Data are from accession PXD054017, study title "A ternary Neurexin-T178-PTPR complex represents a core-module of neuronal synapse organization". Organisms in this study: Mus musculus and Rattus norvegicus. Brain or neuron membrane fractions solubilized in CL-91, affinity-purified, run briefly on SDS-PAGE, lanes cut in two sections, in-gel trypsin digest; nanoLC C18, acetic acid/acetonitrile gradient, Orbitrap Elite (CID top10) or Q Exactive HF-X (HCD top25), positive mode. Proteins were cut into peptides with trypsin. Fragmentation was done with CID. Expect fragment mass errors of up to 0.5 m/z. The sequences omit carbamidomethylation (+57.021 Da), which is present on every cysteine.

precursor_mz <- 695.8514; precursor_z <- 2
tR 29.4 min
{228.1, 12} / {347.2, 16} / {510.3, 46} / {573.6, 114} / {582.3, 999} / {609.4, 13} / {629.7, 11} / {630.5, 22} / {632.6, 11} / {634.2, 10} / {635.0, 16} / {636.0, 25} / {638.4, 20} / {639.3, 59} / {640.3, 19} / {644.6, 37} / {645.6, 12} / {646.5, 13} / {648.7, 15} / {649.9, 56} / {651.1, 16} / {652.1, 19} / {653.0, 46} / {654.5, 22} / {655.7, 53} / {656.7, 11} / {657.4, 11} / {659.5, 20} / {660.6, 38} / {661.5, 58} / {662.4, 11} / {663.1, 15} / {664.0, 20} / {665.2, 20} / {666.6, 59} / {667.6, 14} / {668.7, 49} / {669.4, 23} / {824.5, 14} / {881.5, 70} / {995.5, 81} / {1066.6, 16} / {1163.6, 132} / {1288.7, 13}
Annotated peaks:
y3+: 347.2
y5+: 609.4
y9+: 995.5
y11+: 1163.6
y11++: 582.3
y12++: 639.3
y11-H2O++: 573.6
y12-H2O++: 630.5
Hits:
1. INPANGNTVYAEK [0.99]
Mods: none
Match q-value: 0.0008
Taxon: Rattus norvegicus
Precursor neutral mass: 1389.688 Da
Order not fixed by the main ion series: P3-A4, N5-T8, V9-Y10, A11-K13